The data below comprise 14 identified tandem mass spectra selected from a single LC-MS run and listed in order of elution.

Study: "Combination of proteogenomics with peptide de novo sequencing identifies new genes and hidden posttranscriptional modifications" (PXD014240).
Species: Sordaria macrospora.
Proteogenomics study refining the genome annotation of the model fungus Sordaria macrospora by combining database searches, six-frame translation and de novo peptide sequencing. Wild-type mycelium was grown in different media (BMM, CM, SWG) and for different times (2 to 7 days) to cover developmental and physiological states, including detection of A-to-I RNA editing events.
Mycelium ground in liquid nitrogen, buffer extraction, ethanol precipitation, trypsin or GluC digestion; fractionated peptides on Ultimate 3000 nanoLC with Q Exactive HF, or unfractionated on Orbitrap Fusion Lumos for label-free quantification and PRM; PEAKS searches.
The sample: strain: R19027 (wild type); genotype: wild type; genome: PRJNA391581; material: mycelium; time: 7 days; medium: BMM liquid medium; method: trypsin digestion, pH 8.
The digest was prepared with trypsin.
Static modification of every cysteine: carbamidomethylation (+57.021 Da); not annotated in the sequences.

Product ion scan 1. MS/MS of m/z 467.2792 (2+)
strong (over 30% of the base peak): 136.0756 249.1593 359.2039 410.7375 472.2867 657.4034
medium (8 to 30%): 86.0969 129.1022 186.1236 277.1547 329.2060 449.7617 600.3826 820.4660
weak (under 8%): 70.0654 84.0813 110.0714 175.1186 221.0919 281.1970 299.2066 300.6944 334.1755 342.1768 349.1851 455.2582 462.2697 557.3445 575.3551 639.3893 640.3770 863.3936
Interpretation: LYGKLPSR
How sure: firm, 99%
Modified residues: none | Chemical formula: C43H72N12O11 | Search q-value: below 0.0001
Labelled peaks:
175.1186 y1
359.2039 y3
472.2867 y4
600.3826 y5
300.6944 y5^2+
657.4034 y6
329.2060 y6^2+
820.4660 y7
410.7375 y7^2+
277.1547 b2
334.1755 b3
462.2697 b4
575.3551 b5
342.1768 y3-NH3
455.2582 y4-NH3
639.3893 y6-H2O
640.3770 y6-NH3
557.3445 b5-H2O
249.1593 a2
186.1236 internal GK
221.0919 internal YG
299.2066 internal GKL
349.1851 internal YGK
70.0654 Imm-P
84.0813 Imm-K-NH3
86.0969 Imm-L/I
136.0756 Imm-Y

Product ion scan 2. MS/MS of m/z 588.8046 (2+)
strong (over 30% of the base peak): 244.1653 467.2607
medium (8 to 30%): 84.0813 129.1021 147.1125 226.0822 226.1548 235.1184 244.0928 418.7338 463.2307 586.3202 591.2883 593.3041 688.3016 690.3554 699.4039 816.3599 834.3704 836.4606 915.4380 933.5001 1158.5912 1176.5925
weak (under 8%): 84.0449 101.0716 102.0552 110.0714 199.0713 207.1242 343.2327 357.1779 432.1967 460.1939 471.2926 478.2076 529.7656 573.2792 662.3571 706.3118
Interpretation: ENPHLDQVPK
How sure: firm, 99%
Modified residues: none | Chemical formula: C51H81N15O17 | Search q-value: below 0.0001
Labelled peaks:
147.1125 y1
244.1653 y2
343.2327 y3
471.2926 y4
586.3202 y5
699.4039 y6
836.4606 y7
418.7338 y7^2+
467.2607 y8^2+
244.0928 b2
478.2076 b4
591.2883 b5
706.3118 b6
834.3704 b7
129.1021 y1-H2O
226.1548 y2-H2O
226.0822 b2-H2O
460.1939 b4-H2O
573.2792 b5-H2O
688.3016 b6-H2O
816.3599 b7-H2O
915.4380 b8-H2O
102.0552 a1
1176.5925 parent
207.1242 internal PH-CO
235.1184 internal PH
357.1779 internal LDQ
463.2307 internal PHLD
690.3554 internal PHLDQV
84.0449 Imm-E-H2O
84.0813 Imm-K-NH3
101.0716 Imm-Q
110.0714 Imm-H

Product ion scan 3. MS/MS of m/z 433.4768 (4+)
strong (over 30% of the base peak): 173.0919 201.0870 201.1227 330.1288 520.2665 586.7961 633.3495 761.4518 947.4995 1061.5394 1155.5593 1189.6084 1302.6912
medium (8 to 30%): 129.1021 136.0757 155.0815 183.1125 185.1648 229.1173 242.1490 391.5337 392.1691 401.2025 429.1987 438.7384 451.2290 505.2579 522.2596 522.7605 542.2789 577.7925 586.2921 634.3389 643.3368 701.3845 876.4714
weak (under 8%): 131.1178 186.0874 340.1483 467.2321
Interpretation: AEEVLQNADKLGCRK
How sure: firm, 99%
Modified residues: only the fixed ones | Chemical formula: C71H123N23O25S | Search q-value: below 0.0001
Labelled peaks:
520.2665 y4
633.3495 y5
761.4518 y6
876.4714 y7
438.7384 y7^2+
947.4995 y8
1189.6084 y10
1302.6912 y11
701.3845 y12^2+
201.0870 b2
330.1288 b3
429.1987 b4
542.2789 b5
129.1021 y1-H2O
522.7605 y9-NH3^2+
586.7961 y10-NH3^2+
643.3368 y11-NH3^2+
173.0919 a2
401.2025 a4
186.0874 internal NA
201.1227 internal EV-CO
229.1173 internal EV
242.1490 internal LQ

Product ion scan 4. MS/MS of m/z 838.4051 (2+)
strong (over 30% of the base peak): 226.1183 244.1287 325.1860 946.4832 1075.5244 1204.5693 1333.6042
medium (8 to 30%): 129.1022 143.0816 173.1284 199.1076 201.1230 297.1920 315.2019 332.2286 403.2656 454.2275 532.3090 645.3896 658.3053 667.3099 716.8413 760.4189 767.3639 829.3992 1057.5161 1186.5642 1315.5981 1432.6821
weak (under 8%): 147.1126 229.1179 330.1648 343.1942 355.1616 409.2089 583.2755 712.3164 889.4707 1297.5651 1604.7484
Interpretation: AATVEEEGEDLEAGKK
How sure: firm, 99%
Modified residues: none | Chemical formula: C69H114N18O30 | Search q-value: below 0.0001
Labelled peaks:
147.1126 y1
332.2286 y3
403.2656 y4
532.3090 y5
645.3896 y6
760.4189 y7
889.4707 y8
946.4832 y9
1075.5244 y10
1204.5693 y11
1333.6042 y12
667.3099 y12^2+
1432.6821 y13
716.8413 y13^2+
767.3639 y14^2+
1604.7484 y15
143.0816 b2
244.1287 b3
343.1942 b4
129.1022 y1-H2O
315.2019 y3-NH3
1057.5161 y10-H2O
1186.5642 y11-H2O
1315.5981 y12-H2O
658.3053 y12-H2O^2+
226.1183 b3-H2O
325.1860 b4-H2O
454.2275 b5-H2O
583.2755 b6-H2O
712.3164 b7-H2O
829.3992 parent-H2O^2+
173.1284 internal TV-CO
201.1230 internal TV
229.1179 internal VE
330.1648 internal TVE

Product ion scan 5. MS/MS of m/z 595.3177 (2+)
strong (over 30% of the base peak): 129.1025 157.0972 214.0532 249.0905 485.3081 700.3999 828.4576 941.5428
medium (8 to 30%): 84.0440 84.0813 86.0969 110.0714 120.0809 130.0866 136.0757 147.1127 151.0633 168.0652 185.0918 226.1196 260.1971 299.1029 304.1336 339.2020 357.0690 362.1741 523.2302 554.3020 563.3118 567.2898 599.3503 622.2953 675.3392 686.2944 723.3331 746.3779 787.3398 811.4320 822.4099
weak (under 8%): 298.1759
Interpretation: TM[Oxidation]LQTNPQIK
How sure: firm, 99%
Modified residues: oxidation on M2 | Chemical formula: C50H88N14O17S | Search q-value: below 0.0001
Labelled peaks:
147.1127 y1
260.1971 y2
485.3081 y4
599.3503 y5
700.3999 y6
828.4576 y7
941.5428 y8
249.0905 b2
362.1741 b3
129.1025 y1-H2O
130.0866 y1-NH3
811.4320 y7-NH3
185.0918 b2-CH4SO
298.1759 b3-CH4SO
226.1196 internal PQ
339.2020 internal PQI
84.0440 Imm-Q-NH3
84.0813 Imm-K-NH3
86.0969 Imm-L/I

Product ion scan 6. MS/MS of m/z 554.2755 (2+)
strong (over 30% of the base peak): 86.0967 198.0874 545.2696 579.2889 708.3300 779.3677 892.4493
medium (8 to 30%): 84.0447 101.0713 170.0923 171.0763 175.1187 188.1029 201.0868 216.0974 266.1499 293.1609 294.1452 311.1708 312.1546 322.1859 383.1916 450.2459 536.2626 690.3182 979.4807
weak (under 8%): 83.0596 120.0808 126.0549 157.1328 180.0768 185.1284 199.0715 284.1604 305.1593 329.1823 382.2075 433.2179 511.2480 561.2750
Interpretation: QSLAEEQFR
How sure: firm, 99%
Modified residues: none | Chemical formula: C47H74N14O17 | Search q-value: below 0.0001
Labelled peaks:
175.1187 y1
322.1859 y2
450.2459 y3
579.2889 y4
708.3300 y5
779.3677 y6
892.4493 y7
979.4807 y8
216.0974 b2
329.1823 b3
305.1593 y2-NH3
433.2179 y3-NH3
561.2750 y4-H2O
690.3182 y5-H2O
198.0874 b2-H2O
199.0715 b2-NH3
311.1708 b3-H2O
312.1546 b3-NH3
382.2075 b4-H2O
383.1916 b4-NH3
511.2480 b5-H2O
101.0713 a1
188.1029 a2
545.2696 parent-H2O^2+
157.1328 internal LA-CO
185.1284 internal LA
201.0868 internal AE
84.0447 Imm-E-H2O
86.0967 Imm-L/I
120.0808 Imm-F

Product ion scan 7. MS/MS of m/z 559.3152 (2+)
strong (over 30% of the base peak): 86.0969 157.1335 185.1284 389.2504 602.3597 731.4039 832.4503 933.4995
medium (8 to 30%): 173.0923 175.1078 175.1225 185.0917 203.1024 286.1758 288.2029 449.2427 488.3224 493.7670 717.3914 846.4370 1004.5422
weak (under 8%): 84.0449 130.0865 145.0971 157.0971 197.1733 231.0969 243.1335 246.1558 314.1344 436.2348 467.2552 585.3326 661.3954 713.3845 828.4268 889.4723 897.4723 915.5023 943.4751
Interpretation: LATTENVTLR
How sure: firm, 99%
Modified residues: none | Chemical formula: C47H84N14O17 | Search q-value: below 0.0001
Labelled peaks:
288.2029 y2
389.2504 y3
488.3224 y4
602.3597 y5
731.4039 y6
832.4503 y7
933.4995 y8
467.2552 y8^2+
1004.5422 y9
185.1284 b2
286.1758 b3
585.3326 y5-NH3
493.7670 y9-H2O^2+
157.1335 a2
145.0971 internal AT-CO
173.0923 internal AT
175.1078 internal TT-CO
185.0917 internal TT-H2O
203.1024 internal TT
231.0969 internal TE
84.0449 Imm-E-H2O
86.0969 Imm-L/I

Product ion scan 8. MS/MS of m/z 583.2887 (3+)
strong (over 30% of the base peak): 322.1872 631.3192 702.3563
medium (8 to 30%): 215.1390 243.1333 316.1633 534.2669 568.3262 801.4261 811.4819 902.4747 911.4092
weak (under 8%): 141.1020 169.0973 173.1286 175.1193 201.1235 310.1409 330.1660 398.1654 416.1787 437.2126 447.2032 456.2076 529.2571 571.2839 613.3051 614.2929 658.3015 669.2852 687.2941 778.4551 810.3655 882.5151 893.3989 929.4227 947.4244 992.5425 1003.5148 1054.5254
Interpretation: LESAGAESTTVAPPDFR
How sure: firm, 99%
Modified residues: none | Chemical formula: C75H118N20O28 | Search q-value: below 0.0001
Labelled peaks:
175.1193 y1
322.1872 y2
437.2126 y3
534.2669 y4
631.3192 y5
316.1633 y5^2+
702.3563 y6
801.4261 y7
902.4747 y8
1003.5148 y9
243.1333 b2
330.1660 b3
529.2571 b6
658.3015 b7
947.4244 b10
613.3051 y5-H2O
614.2929 y5-NH3
929.4227 b10-H2O
215.1390 a2
141.1020 internal AP-CO
169.0973 internal AP
173.1286 internal TV-CO
201.1235 internal TV
310.1409 internal PPD

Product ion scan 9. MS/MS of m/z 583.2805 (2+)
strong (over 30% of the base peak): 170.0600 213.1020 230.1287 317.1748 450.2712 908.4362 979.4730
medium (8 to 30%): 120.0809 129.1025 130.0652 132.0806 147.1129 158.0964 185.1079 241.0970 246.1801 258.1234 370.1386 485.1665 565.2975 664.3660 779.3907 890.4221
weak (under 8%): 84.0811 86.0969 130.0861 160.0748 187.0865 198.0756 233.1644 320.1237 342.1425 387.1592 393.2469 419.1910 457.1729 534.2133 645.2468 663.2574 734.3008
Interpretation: WAEDVDGFVK
How sure: firm, 99%
Modified residues: none | Chemical formula: C54H76N12O17 | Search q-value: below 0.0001
Labelled peaks:
147.1129 y1
246.1801 y2
393.2469 y3
450.2712 y4
565.2975 y5
664.3660 y6
779.3907 y7
908.4362 y8
979.4730 y9
258.1234 b2
129.1025 y1-H2O
130.0861 y1-NH3
890.4221 y8-H2O
230.1287 a2
320.1237 internal DGF
419.1910 internal VDGF
84.0811 Imm-K-NH3
120.0809 Imm-F

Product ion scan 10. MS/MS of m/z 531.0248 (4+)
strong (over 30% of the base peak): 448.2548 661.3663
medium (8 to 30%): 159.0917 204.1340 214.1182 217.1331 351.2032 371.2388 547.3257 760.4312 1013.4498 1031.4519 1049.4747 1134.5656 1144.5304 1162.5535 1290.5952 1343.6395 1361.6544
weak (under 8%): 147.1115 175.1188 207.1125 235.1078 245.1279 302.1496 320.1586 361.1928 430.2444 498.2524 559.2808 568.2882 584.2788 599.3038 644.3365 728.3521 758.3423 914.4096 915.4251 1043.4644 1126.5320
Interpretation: EKEHFSFGSIAGAVNVPFGK
How sure: firm, 99%
Modified residues: none | Chemical formula: C98H145N25O28 | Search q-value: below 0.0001
Labelled peaks:
147.1115 y1
204.1340 y2
351.2032 y3
448.2548 y4
547.3257 y5
661.3663 y6
760.4312 y7
758.3423 b6
1049.4747 b9
1162.5535 b10
1290.5952 b12
1361.6544 b13
430.2444 y4-H2O
644.3365 y6-NH3
1031.4519 b9-H2O
1144.5304 b10-H2O
1343.6395 b13-H2O
207.1125 internal FS-CO
214.1182 internal VN
217.1331 internal PF-CO
235.1078 internal FS
245.1279 internal PF
302.1496 internal PFG

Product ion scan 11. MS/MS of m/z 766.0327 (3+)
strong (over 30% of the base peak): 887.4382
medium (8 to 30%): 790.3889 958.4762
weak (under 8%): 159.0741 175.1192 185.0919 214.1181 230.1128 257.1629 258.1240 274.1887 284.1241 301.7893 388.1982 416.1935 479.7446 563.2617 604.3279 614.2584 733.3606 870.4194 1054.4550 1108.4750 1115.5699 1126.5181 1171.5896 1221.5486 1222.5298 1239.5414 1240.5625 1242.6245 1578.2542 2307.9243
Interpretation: SAAWFTFNEAGGVAPGECAVVR
How sure: firm, 99%
Modified residues: only the fixed ones | Chemical formula: C102H150N28O31S | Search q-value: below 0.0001
Labelled peaks:
175.1192 y1
274.1887 y2
604.3279 y5
733.3606 y6
790.3889 y7
887.4382 y8
958.4762 y9
479.7446 y9^2+
1171.5896 y12
1242.6245 y13
159.0741 b2
230.1128 b3
416.1935 b4
563.2617 b5
1054.4550 b9
1239.5414 b12
257.1629 y2-NH3
870.4194 y8-NH3
1108.4750 b10-NH3
1222.5298 b12-NH3
388.1982 a4
214.1181 internal GGV
258.1240 internal AW
284.1241 internal PGE
614.2584 internal PGECAV

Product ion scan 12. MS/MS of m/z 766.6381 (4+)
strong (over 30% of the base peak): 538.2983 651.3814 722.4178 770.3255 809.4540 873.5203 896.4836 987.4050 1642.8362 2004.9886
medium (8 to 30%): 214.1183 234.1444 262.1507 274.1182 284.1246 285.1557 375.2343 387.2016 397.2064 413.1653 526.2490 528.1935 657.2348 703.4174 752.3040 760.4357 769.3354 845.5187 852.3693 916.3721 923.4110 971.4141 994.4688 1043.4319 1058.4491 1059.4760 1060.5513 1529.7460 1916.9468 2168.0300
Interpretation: KKFEGLGIPADEDEIFGSAYSSAIYISR
How sure: good, 90%
Modified residues: none | Chemical formula: C139H211N33O45 | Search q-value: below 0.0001
Labelled peaks:
262.1507 y2
375.2343 y3
538.2983 y4
651.3814 y5
722.4178 y6
809.4540 y7
896.4836 y8
703.4174 b6
760.4357 b7
873.5203 b8
1529.7460 b14
1642.8362 b15
2004.9886 b19
845.5187 a8
284.1246 internal PAD
413.1653 internal PADE
528.1935 internal PADED
657.2348 internal PADEDE
Probable co-eluting peptide: VNAFLTDMSNFAAM[Oxidation]NEEYSK, 3+, precursor 766.67. Ions: b2 214.1183, y2 234.1444, b3 285.1557, y3 397.2064, y4 526.2490, y6 769.3354, y7 916.3721, y8 987.4050, y9 1058.4491

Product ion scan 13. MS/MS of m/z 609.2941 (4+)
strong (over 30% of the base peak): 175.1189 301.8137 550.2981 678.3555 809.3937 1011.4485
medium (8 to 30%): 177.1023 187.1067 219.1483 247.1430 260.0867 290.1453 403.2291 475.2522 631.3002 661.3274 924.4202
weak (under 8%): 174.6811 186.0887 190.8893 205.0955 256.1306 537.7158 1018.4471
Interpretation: VFLDSSVIGFSGDVSDMQFLDR
How sure: good, 90%
Modified residues: none | Chemical formula: C108H164N26O36S | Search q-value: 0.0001
Labelled peaks:
175.1189 y1
290.1453 y2
403.2291 y3
550.2981 y4
678.3555 y5
809.3937 y6
924.4202 y7
1011.4485 y8
247.1430 b2
475.2522 b4
661.3274 y5-NH3
631.3002 b6-H2O
219.1483 a2
177.1023 internal GF-CO
187.1067 internal SV
205.0955 internal GF
260.0867 internal SGD

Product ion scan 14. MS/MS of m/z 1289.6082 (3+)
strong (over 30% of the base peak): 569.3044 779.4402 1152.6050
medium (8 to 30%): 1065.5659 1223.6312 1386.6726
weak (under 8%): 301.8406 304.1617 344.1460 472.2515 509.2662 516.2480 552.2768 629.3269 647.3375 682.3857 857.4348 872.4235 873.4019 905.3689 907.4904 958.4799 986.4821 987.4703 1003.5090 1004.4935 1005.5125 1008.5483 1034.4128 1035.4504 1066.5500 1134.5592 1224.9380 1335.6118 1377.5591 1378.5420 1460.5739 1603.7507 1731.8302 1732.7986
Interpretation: LSLGEFLNEPSFGGSWADEVEDTYASGTQPLPPAER
How sure: good, 90%
Modified residues: none | Chemical formula: C172H252N42O60 | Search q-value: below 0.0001
Labelled peaks:
304.1617 y2
472.2515 y4
569.3044 y5
682.3857 y6
779.4402 y7
907.4904 y8
1008.5483 y9
1065.5659 y10
1152.6050 y11
1223.6312 y12
1731.8302 y16
647.3375 b6
1003.5090 b9
552.2768 y5-NH3
629.3269 b6-H2O
857.4348 b8-NH3
986.4821 b9-NH3
344.1460 internal DEV